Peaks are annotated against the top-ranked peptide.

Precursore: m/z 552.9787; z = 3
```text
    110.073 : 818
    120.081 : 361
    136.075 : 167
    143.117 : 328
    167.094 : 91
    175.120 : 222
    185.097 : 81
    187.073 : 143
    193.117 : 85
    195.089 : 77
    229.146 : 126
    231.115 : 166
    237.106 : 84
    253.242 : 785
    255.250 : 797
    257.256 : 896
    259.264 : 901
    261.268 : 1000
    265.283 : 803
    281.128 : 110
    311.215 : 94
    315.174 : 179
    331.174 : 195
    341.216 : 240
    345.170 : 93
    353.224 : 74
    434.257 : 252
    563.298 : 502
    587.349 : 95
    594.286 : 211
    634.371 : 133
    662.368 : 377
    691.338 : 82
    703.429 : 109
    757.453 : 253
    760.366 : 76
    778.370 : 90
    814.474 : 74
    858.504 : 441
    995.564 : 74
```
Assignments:
imm(H): 110.073
b2: 563.298
y8: 858.504
b3: 662.368
y7: 757.453
b1: 434.257
y1: 175.120
a3: 634.371
y5: 587.349
y9: 995.564
Assignment: (+304.21)-EEVHTGLGELLR (confidence 99%)
Formula: C66[13C]7H122N18[15N]2O23; Calculated mass: 1655.9167 Da; Matched intensity: 27%; Bond coverage: 7 of 11; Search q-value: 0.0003; Cleavage: one end was not made by the enzyme; Residues whose order the peaks leave open: G6-L7, G8-L11

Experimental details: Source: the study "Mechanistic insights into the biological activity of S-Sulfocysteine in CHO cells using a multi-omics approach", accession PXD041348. Species sampled: Cricetulus griseus. Experimental condition: run type: fraction series; strain: CHO-K1 GS; material: cells; extract: tryptic peptides, high pH reversed-phase fraction; fraction: fraction 2. The peptides come from proteins digested with trypsin. The instrument used was timsTOF Pro.